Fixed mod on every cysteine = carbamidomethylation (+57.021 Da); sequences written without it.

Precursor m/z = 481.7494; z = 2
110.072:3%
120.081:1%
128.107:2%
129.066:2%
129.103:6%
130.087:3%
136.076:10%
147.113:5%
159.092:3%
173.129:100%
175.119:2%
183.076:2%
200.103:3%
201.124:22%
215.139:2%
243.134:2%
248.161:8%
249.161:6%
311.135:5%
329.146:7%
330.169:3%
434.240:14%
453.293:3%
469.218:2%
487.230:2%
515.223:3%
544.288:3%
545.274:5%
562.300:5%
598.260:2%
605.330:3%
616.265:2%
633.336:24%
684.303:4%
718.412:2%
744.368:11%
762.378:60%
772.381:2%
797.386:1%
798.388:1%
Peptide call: SLEAQWTK (prob. 99%)
Modifications: none
Theoretical neutral mass: 961.4869 Da
Error: -2.7 ppm
Taxon: Homo sapiens
Measured neutral mass: 961.484 Da
Annotation: 173.129 [a2], 762.378 [y6], 633.336 [y5], 201.124 [b2], 434.240 [y3], 744.368 [y6-H2O], 248.161 [y2], 329.146 [EAQ internal], 129.103 [y1-H2O], 147.113 [y1], 545.274 [y4-NH3], 311.135 [EAQ-H2O internal], 562.300 [y4], 200.103 [AQ internal], 130.087 [y1-NH3], 330.169 [b3], 159.092 [immonium W], 515.223 [EAQW internal], 544.288 [y4-H2O], 487.230 [AQWT internal], 215.139 [LE-CO internal], 243.134 [LE internal]

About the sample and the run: The biological source of the sample is Homo sapiens. Ions fragmented via HCD.